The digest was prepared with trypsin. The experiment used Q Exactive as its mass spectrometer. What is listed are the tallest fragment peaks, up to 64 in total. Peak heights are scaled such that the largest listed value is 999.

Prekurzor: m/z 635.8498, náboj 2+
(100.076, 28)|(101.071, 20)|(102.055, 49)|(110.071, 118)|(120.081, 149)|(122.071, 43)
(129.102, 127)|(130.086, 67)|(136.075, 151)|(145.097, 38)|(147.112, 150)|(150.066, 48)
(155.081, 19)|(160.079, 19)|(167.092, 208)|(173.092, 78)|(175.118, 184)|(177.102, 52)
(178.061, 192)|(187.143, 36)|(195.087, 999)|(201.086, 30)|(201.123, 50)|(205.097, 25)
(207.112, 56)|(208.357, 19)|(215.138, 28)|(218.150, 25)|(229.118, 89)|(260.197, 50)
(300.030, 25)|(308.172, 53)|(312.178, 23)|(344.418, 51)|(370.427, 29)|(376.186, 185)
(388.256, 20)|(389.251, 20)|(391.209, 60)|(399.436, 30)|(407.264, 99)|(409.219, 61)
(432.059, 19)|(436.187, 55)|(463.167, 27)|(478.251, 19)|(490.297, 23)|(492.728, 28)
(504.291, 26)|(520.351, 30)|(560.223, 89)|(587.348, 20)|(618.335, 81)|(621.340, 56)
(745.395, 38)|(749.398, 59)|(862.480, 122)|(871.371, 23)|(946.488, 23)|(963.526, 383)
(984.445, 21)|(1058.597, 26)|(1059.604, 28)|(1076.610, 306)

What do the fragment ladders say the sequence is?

The uncharged mass of the precursor at m/z 635.8498 (2+) is 1269.685 Da.

We read the y series from the C-terminus, starting from water plus a proton (19.018):
y1 175.118: +156.100 = R
y3 389.251: +214.133 = a mass that would fit L/I + T
y4 490.297: +101.046 = T
y5 621.340: +131.043 = M
y6 749.398: +128.058 = Q
y7 862.480: +113.082 = L/I
y8 963.526: +101.046 = T
y9 1076.610: +113.084 = L/I
From the last y ion up to MH+: 194.08 = a mass that would fit G + H

b series, read from the N-terminus, beginning at a proton (1.007):
b2 195.087: +194.080 = a mass that would fit G + H
b3 308.172: +113.085 = L/I
b4 409.219: +101.047 = T

Combined: <gap 194.080>LTLQMT<gap 214.133>R. These steps give only the mass of each gap. L is written for L/I.

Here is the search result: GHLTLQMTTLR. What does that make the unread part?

194.080 Da is GH, whose residues add up to 194.080.
214.133 Da is TL, whose residues add up to 214.132.
The whole peptide comes to 1269.686 Da, against 1269.685 measured.

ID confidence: 99%
Marked peaks:
195.087 b2
963.526 y8
1076.610 y9
167.092 a2
175.118 y1
862.480 y7
110.071 immonium H
409.219 b4
391.209 b7++
749.398 y6
621.340 y5
308.172 b3
187.143 int(LT-CO)
1059.604 y9-H2O iso1
215.138 int(LT)
504.291 b5-H2O
1058.597 y9-H2O
490.297 y4
389.251 y3
101.071 immonium Q